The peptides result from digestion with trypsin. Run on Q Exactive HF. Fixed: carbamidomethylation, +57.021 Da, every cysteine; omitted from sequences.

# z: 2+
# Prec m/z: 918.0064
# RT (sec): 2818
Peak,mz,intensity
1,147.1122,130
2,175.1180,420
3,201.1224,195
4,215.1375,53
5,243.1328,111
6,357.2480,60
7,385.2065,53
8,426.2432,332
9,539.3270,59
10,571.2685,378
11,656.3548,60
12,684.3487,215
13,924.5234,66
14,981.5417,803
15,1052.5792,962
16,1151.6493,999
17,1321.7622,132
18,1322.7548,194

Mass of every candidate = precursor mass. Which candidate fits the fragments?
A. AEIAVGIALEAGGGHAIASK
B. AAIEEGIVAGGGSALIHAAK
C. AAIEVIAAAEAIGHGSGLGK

B. How many b and y ions does each candidate match? 2 for A, 11 for B and 2 for C.

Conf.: 99%
Fragment annotation: 147.1122: y1+ | 201.1224: y2-NH3+ | 215.1375: int. IE-CO | 243.1328: int. IE | 385.2065: b4+ | 426.2432: y4+ | 539.3270: y5+ | 571.2685: b6+ | 656.3548: a7+ | 684.3487: b7+ | 924.5234: y10+ | 981.5417: y11+ | 1052.5792: y12+ | 1151.6493: y13+ | 1321.7622: y15+ | 1322.7548: y15+ isotope